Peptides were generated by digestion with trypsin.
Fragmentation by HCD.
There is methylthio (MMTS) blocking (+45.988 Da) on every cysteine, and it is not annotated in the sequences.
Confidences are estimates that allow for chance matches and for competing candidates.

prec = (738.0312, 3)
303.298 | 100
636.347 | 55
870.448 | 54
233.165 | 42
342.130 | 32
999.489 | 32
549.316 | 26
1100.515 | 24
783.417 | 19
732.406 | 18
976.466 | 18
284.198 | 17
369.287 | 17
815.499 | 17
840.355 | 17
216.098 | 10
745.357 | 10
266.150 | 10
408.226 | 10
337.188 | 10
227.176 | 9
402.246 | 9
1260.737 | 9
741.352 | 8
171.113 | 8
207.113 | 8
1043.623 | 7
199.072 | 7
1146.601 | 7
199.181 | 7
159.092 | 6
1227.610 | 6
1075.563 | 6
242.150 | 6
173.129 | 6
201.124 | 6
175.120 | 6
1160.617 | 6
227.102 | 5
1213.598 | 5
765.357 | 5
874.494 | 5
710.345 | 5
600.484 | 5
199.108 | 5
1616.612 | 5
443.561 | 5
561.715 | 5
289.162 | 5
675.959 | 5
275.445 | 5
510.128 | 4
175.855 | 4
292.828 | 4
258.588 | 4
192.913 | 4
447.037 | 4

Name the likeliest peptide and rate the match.
FIDEVHMLDIESFSFLNR (0.99)

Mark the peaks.
y1 175.120
y2 289.162
y3 402.246
y4 549.316
y5 636.347
y6 783.417
y7 870.448
y8 999.489
y10 1227.610
y16^2+ 976.466
b6 741.352
b9 1100.515
b10 1213.598
a2 233.165

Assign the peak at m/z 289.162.
m/z 289.162 is due to y2, that is, the last 2 residues (NR), charge 1+.

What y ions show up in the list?
y1, y2, y3, y4, y5, y6, y7, y8, y10 and y16.

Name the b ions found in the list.
b6, b9 and b10.

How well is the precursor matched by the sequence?
The m/z should be 738.0296 in theory, so the error is +2.1 ppm.